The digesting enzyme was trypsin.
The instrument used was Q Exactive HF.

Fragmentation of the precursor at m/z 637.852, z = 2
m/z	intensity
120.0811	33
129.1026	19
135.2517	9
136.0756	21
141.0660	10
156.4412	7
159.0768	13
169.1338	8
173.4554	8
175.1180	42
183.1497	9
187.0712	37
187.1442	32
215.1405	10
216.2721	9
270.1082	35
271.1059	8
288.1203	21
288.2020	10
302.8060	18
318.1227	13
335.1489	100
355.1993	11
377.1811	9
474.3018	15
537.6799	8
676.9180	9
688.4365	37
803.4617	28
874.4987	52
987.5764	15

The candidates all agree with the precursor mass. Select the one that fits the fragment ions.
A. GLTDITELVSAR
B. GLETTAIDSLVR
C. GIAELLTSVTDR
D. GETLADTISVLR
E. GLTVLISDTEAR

Pick D, GETLADTISVLR. Matched b and y ions: 1 for A, 3 for B, 1 for C, 9 for D and 1 for E.

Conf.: 99%
Assignments: [(159.0768, "a2"), (175.1180, "y1"), (187.0712, "b2"), (187.1442, "internal TL-CO"), (215.1405, "internal TL"), (270.1082, "b3-H2O"), (288.1203, "b3"), (288.2020, "y2"), (474.3018, "y4"), (688.4365, "y6"), (803.4617, "y7"), (874.4987, "y8"), (987.5764, "y9")]